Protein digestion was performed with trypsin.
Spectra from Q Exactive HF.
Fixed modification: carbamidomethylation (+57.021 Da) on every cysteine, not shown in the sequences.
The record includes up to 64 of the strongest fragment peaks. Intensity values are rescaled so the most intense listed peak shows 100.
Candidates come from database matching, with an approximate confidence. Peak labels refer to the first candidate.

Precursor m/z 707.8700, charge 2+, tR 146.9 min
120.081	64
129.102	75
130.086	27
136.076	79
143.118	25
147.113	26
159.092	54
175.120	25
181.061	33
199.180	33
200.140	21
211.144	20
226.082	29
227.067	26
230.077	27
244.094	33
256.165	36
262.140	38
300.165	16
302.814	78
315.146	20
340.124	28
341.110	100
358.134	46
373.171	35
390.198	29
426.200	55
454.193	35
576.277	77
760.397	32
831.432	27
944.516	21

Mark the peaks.
147.11 y1 +K, 262.14 y2 +D, 390.20 y3 +Q, 576.28 y4 +W, 760.40 y6 +AI, 831.43 y7 +A, 944.52 y8 +L, 244.09 b2 +QD, 358.13 b3 +N, 129.10 y1-H2O, 130.09 y1-NH3, 373.17 y3-NH3, 226.08 b2-H2O, 227.07 b2-NH3, 340.12 b3-H2O, 341.11 b3-NH3, 454.19 b4-NH3, 230.08 internal-DN, 256.17 internal-LAA, 315.15 internal-WQ, 159.09 immonium W

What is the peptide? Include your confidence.
#1 QDNLLAAIWQDK [99%]